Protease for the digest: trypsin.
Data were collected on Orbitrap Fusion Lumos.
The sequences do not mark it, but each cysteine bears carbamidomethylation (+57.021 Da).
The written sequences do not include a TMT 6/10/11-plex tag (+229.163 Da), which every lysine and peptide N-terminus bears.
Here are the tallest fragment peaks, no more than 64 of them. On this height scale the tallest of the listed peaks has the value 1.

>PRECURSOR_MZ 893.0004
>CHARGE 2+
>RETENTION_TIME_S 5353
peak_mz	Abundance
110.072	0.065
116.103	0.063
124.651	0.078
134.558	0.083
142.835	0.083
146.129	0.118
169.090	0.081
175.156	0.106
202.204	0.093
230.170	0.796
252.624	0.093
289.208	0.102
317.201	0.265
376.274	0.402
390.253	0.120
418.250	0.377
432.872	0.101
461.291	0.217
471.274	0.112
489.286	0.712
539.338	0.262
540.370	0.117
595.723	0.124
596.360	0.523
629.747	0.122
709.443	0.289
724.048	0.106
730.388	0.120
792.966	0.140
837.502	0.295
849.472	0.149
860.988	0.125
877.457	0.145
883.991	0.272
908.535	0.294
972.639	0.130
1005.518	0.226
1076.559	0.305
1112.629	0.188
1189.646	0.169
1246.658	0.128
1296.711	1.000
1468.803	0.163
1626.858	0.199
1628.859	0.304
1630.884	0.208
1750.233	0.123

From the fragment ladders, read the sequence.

Given a precursor m/z of 893.0004 and a charge of 2+, the neutral mass equals 1783.986 Da.

Here is the y series, read from the C-terminus and starting from water plus a proton (19.018):
y1 376.274: +357.256 = K(+229.16)
y2 539.338: +163.064 = Y
y3 596.360: +57.022 = G
y4 709.443: +113.083 = L/I
y 837.502: +128.059 = a gap consistent with Q, or A + G
y 908.535: +71.033 = A
y 1112.629: +204.094 = a gap consistent with F + G
y 1296.711: +184.082 = a gap consistent with P + S
y 1468.803: +172.092 = a gap consistent with A + T
From the last y ion up to MH+: 316.19 = S with the terminal +229.16

b ions: N-terminus first, starting mass one proton (1.007):
b1 317.201: +316.194 = S with the terminal +229.16
b2 418.250: +101.049 = T
b3 489.286: +71.036 = A
b 730.388: +241.102 = residues left unassigned
b 877.457: +147.069 = F
b 1005.518: +128.061 = a gap consistent with Q, or A + G
b 1076.559: +71.041 = A
b 1189.646: +113.087 = L/I
b 1246.658: +57.012 = G
From the last b ion to the whole peptide (MH+, less water): 520.32 = a gap consistent with K(+229.16) + Y

b 730.388 plus y 1112.629 differs from the neutral mass plus two protons by 57.02 = G
b 1005.518 plus y 837.502 differs from the neutral mass plus two protons by 57.02 = G

Reading, N- to C-terminus: STA[gap 184.082]GFAGALGYK (unresolved stretches are given as masses). Any L could be I.

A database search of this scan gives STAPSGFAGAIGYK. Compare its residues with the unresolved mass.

Gap 184.082 -> PS (184.085)
Whole peptide: calculated 1783.987 Da, measured 1783.986.

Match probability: 99%
Interpreted peaks: [(376.274, "y1 +K"), (539.338, "y2 +Y"), (596.360, "y3 +G"), (709.443, "y4 +I"), (837.502, "y6 +GA"), (908.535, "y7 +A"), (1112.629, "y9 +GF"), (1296.711, "y11 +PS"), (1468.803, "y13 +TA"), (317.201, "b1 +S"), (418.250, "b2 +T"), (489.286, "b3 +A"), (730.388, "b6 +PSG"), (877.457, "b7 +F"), (1005.518, "b9 +AG"), (1076.559, "b10 +A"), (1189.646, "b11 +I"), (1246.658, "b12 +G"), (471.274, "b3-H2O"), (289.208, "a1"), (390.253, "a2"), (461.291, "a3"), (883.991, "precursor-H2O++"), (230.170, "whole tag")]